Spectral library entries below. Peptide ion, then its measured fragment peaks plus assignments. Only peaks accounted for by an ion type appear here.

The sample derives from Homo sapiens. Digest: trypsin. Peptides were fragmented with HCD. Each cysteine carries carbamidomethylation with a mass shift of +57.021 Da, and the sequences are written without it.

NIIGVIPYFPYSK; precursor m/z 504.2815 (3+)
120.081	65	F immonium
129.102	30	y1-H2O
130.086	11	y1-NH3
136.076	42	Y immonium
147.113	22	y1
171.113	13	internal IG
200.139	100	a2
216.134	10	y2-H2O
228.134	54	b2
233.129	64	internal PY-CO
234.146	43	y2
245.129	11	internal FP
261.124	46	internal PY
270.181	25	internal IGV
341.219	15	b3
348.155	18	internal PYS
397.210	18	y3
398.242	33	b4
408.192	17	internal PYF
451.229	13	y7(2+)
469.312	13	a5
476.247	9	y4-H2O
480.283	8	b5-NH3
494.261	98	y4
497.309	21	b5
641.329	36	y5
804.391	14	y6
901.447	28	y7
P(correct): 0.99

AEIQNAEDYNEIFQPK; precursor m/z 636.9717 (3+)
120.081	24	F immonium
129.103	17	y1-H2O
136.076	83	Y immonium
147.113	11	y1
173.093	20	a2
201.087	42	b2
226.082	10	internal NE-H2O
226.156	14	y2-H2O
242.151	17	internal IQ
244.094	12	internal NE
244.166	100	y2
276.135	11	internal FQ
314.175	9	b3
354.214	11	y3-H2O
355.197	17	y3-NH3
372.228	10	y3
442.230	8	b4
519.294	59	y4
539.248	8	b5-NH3
556.273	13	b5
610.286	8	b6-NH3
627.310	14	b6
632.379	35	y5
761.421	23	y6
846.404	46	y14-NH3(2+)
871.379	10	b8
875.463	17	y7
P(correct): 0.99